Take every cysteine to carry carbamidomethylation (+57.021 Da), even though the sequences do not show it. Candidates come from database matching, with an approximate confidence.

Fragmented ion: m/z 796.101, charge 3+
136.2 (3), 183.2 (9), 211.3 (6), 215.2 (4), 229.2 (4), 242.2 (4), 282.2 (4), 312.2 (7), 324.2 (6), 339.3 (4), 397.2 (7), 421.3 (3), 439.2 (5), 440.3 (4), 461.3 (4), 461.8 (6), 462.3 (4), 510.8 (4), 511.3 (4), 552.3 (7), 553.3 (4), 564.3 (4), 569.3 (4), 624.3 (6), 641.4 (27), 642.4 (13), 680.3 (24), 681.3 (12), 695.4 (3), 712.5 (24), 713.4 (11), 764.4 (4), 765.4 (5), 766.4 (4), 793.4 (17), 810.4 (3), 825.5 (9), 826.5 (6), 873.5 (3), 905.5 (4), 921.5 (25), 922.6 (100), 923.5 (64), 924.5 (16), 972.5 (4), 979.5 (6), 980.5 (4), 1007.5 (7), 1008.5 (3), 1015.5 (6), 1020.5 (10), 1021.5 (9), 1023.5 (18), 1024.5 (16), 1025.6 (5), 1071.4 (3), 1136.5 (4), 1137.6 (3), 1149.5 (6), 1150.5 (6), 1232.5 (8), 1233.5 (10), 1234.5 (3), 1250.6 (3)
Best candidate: HWDLQLQVETLTPIAPIQQR
Match confidence: 99%
Not ruled out: none
Theoretical neutral mass: 2385.2805 Da; Cleavages seen: 14 of 19; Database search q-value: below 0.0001; Organism: Trichodesmium erythraeum; Observed mass: 2385.281 Da; Order not shown by the fragments: H1-W2, P16-R20
Fragment matches: 922.6: y8 | 923.5: y8 isotope | 641.4: y5 | 921.5: b7 | 712.5: y6 | 680.3: b5 | 1023.5: y9 | 793.4: b6 | 642.4: y5 isotope | 681.3: b5 isotope | 713.4: y6 isotope | 1020.5: b8 | 825.5: y7 | 1232.5: b10-H2O | 397.2: b6²⁺ | 552.3: b4 | 324.2: b2 | 1149.5: b9 | 826.5: y7 isotope | 624.3: y5-NH3 | 765.4: a6 | 439.2: b3 | 510.8: b8²⁺ | 905.5: y8-NH3 | 461.3: b7²⁺ | 873.5: b15²⁺ | 1250.6: b10 | 695.4: y6-NH3

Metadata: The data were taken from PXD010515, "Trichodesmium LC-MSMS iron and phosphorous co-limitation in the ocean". Biological source: Trichodesmium erythraeum IMS101. Recorded for this sample: strain: IMS101. Digestion enzyme: trypsin. MS/MS acquired on Orbitrap Fusion. Fragments were measured at unit resolution, so match them within 0.5 m/z.